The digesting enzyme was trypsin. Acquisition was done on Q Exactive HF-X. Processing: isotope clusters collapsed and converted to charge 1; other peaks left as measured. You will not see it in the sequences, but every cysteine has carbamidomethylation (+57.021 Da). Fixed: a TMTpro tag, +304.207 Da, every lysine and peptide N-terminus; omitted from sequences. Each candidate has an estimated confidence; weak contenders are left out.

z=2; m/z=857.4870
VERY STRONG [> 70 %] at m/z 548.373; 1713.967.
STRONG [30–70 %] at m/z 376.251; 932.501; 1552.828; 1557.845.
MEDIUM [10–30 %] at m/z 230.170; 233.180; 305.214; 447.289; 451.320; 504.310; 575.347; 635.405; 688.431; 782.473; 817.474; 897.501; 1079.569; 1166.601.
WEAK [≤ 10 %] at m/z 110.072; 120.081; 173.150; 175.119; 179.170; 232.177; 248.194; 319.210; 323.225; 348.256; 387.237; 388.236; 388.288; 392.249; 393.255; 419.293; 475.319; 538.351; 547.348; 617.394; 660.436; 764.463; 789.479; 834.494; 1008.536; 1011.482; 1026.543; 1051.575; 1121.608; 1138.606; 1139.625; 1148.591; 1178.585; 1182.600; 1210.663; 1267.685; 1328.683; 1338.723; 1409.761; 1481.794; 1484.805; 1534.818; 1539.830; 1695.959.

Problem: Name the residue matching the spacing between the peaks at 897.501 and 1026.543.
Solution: The spacing comes out at 129.042. That corresponds to glutamate (E), residue mass 129.043.

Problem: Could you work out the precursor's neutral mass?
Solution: Neutral mass: 1712.959 Da; formula: (m/z − 1.00728) × 2.

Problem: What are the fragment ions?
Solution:
y1: 451.320
y2: 548.373
y3: 635.405
y4: 782.473
y5: 897.501
y6: 1026.543
y7: 1139.625
y8: 1210.663
y9: 1267.685
y10: 1338.723
b1: 376.251
b2: 447.289
b3: 504.310
b4: 575.347
b5: 688.431
b6: 817.474
b7: 932.501
b8: 1079.569
b9: 1166.601
y3-H2O: 617.394
y4-H2O: 764.463
y6-H2O: 1008.536
y7-H2O: 1121.608
b9-H2O: 1148.591
a1: 348.256
a2: 419.293
a5: 660.436
a6: 789.479
a8: 1051.575
a9: 1138.606
p: 1713.967
imm F: 120.081
tag ion: 305.214

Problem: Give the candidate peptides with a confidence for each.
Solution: AAGALEDFSPK
Confidence: 0.99

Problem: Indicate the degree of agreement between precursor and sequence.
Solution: Since the calculated m/z is 857.4870, the error works out to 0.0 ppm.

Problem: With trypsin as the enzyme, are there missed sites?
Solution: Zero.

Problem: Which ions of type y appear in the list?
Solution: y1, y2, y3, y4, y5, y6, y7, y8, y9 and y10.